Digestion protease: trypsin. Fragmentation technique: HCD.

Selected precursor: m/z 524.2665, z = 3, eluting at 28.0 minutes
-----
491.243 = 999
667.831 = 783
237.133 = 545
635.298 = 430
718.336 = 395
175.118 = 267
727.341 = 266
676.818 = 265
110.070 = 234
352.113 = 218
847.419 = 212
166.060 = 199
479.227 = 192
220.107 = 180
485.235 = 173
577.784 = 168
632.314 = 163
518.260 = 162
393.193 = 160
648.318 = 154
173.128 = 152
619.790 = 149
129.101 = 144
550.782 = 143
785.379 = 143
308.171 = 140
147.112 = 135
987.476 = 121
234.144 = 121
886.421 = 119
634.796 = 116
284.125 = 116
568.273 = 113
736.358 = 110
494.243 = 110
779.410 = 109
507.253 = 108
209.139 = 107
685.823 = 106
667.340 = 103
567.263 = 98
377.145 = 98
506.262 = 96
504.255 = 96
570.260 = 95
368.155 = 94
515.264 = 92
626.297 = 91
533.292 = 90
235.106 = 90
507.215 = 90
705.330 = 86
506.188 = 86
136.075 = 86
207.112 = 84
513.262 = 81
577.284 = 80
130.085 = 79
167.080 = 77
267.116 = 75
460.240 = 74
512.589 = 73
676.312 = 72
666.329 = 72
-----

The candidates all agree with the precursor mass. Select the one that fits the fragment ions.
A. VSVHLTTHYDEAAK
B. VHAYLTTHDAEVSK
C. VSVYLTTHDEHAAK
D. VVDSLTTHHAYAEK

VHAYLTTHDAEVSK (B).

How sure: 0.99
Peak annotations: 110.070 is immonium H; 129.101 is y1-H2O; 130.085 is y1-NH3; 136.075 is immonium Y; 147.112 is y1; 209.139 is a2; 234.144 is y2; 237.133 is b2; 308.171 is b3; 393.193 is y7++; 485.235 is y9-H2O++; 491.243 is y13+++; 494.243 is y9++; 518.260 is p-H2O+++; 533.292 is y5; 550.782 is y10++; 619.790 is b11++; 632.314 is y11++; 648.318 is y6; 667.831 is y12++; 736.358 is y13++; 785.379 is y7; 886.421 is y8; 987.476 is y9